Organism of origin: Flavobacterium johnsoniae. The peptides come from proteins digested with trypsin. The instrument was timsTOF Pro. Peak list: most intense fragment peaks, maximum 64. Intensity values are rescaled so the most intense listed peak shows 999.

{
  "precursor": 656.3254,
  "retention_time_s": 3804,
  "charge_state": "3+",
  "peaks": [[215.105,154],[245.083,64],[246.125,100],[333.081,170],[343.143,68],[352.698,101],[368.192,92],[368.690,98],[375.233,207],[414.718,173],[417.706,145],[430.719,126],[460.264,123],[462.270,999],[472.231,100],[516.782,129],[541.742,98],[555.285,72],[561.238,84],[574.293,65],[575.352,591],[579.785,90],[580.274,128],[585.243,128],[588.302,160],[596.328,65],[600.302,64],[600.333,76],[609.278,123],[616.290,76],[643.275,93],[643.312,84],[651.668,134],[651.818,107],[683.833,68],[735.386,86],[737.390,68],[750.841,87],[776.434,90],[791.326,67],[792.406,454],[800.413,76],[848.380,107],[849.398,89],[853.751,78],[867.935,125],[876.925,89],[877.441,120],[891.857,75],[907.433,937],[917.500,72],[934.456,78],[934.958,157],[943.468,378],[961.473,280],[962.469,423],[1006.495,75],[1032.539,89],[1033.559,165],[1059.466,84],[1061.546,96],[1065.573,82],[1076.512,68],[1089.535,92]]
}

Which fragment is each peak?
{"b2": 215.11, "y6++": 368.19, "y3": 375.23, "b7++": 430.72, "y4": 462.27, "b8-H2O++": 472.23, "y5": 575.35, "b10-NH3++": 579.79, "y6": 735.39, "y7": 792.41, "y15-H2O++": 867.94, "y15++": 876.93, "y8": 907.43, "y16++": 934.46, "y16++ M+1": 934.96, "b8-H2O": 943.47, "b8": 961.47, "y9": 1006.50, "y10-H2O": 1089.54}

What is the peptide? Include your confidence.
VDINRFDTVDGC[Carbamidomethyl]ISSLR
Match confidence: 0.99
Not ruled out: n/a

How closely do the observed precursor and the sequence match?
Since the calculated m/z is 656.3266, the error works out to -1.8 ppm.

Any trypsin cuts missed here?
Total missed: 1 (after R5).